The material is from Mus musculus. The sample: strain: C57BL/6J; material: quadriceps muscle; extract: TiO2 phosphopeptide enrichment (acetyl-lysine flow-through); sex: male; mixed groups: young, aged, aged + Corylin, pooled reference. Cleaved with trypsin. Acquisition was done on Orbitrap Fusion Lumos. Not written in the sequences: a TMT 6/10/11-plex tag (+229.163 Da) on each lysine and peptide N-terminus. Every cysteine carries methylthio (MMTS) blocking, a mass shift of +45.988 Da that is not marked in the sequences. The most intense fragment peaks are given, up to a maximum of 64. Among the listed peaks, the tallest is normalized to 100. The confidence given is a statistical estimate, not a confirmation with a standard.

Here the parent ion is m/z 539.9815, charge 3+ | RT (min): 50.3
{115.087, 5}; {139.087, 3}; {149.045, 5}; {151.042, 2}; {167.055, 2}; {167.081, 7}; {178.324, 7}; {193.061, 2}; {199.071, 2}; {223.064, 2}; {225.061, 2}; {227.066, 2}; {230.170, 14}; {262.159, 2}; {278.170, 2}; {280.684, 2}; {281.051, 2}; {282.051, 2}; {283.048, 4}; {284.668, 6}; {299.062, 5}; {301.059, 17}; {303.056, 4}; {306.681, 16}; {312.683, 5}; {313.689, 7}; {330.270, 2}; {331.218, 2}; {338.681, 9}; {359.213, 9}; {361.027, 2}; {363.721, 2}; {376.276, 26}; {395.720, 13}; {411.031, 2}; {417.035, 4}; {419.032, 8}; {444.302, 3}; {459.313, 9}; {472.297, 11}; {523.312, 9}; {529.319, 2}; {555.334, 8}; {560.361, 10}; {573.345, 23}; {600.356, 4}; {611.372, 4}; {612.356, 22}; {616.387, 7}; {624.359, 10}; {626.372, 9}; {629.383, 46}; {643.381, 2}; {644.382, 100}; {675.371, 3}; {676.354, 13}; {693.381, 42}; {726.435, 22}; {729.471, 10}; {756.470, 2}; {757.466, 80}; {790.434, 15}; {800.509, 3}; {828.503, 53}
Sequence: EITALAPS(-18.01)TM(+15.99)K [0.90]
Modified residues: dehydration on S8 and oxidation on M10
Matched intensity: 79%
Bonds covered: 10 of 10
Stretches of unproven order: none
Ion assignments: 376.28 y1 | 523.31 y2 | 262.16 y2++ | 624.36 y3 | 312.68 y3++ | 693.38 y4 | 790.43 y5 | 395.72 y5++ | 359.21 b1 | 472.30 b2 | 573.35 b3 | 644.38 b4 | 757.47 b5 | 828.50 b6 | 459.31 y2-CH4SO | 560.36 y3-CH4SO | 280.68 y3-CH4SO++ | 629.38 y4-CH4SO | 675.37 y4-H2O | 676.35 y4-NH3 | 338.68 y4-NH3++ | 726.44 y5-CH4SO | 363.72 y5-CH4SO++ | 555.33 b3-H2O | 626.37 b4-H2O | 331.22 a1 | 444.30 a2 | 616.39 a4 | 729.47 a5 | 800.51 a6 | 139.09 int. PS(-18.01)-CO | 167.08 int. PS(-18.01) | 230.17 intact tag